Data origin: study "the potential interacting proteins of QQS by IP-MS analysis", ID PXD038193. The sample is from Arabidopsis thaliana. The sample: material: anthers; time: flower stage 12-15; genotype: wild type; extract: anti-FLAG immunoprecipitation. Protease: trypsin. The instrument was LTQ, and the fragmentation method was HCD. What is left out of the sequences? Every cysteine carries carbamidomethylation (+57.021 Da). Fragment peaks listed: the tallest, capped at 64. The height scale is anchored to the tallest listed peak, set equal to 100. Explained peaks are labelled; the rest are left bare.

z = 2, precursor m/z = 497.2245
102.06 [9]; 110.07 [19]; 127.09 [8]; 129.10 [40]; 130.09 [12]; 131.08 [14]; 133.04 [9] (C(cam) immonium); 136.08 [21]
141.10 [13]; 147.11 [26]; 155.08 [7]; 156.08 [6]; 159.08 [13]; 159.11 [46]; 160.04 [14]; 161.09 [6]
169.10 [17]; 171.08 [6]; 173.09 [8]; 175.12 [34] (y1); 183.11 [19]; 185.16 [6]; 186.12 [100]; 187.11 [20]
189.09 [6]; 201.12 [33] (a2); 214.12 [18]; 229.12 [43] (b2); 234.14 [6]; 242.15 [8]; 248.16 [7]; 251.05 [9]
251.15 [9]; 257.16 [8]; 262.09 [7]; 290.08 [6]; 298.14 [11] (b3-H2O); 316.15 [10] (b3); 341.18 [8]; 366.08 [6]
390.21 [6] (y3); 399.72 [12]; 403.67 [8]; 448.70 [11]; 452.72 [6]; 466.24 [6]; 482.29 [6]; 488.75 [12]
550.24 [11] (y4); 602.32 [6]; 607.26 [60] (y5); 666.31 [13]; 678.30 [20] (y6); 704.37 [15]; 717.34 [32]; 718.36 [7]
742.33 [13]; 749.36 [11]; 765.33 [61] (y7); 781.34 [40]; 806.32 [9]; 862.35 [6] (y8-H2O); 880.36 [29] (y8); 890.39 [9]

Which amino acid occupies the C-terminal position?
Arginine [R].

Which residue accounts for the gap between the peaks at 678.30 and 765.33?
They sit 87.03 apart, and that matches serine (S) (residue mass 87.03).

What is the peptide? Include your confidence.
LDSAGCNTR (99%)

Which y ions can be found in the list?
y1, y3, y4, y5, y6, y7 and y8.

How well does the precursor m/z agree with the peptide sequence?
Calc. m/z 497.2245, error -0.1 ppm.

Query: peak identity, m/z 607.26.
m/z 607.26 is due to y5, that is, the last 5 residues (GCNTR), charge 1+.